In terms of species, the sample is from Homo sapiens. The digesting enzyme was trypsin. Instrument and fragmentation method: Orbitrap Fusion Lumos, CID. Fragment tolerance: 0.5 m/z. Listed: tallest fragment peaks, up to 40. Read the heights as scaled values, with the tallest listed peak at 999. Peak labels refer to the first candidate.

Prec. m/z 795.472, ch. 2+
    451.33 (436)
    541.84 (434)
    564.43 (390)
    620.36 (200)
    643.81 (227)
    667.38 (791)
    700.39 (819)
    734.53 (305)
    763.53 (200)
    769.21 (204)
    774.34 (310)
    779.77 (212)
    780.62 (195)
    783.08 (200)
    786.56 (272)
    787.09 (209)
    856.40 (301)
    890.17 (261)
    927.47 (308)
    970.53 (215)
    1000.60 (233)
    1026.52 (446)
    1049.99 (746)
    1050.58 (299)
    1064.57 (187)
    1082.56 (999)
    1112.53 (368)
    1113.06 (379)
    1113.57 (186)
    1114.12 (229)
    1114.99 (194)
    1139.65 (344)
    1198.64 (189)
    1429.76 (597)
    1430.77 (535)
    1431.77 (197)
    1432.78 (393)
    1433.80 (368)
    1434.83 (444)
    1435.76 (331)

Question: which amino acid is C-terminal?
It is lysine (K).

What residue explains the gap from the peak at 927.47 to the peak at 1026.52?
The interval measures 99.05 and matches valine (V), residue mass 99.07.

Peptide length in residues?
9 amino acid residues.

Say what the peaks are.
y2 at 564.43, y4 at 734.53, y8 at 1198.64, b5 at 856.40, b6 at 927.47, b7 at 1026.52, b8 at 1139.65, y1 or a2 at 451.33, precursor-H2O 2+ at 786.56

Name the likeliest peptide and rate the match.
[TMTpro]-SSTFEAVLK[TMTpro]
P(correct): 0.99
Other contenders: n/a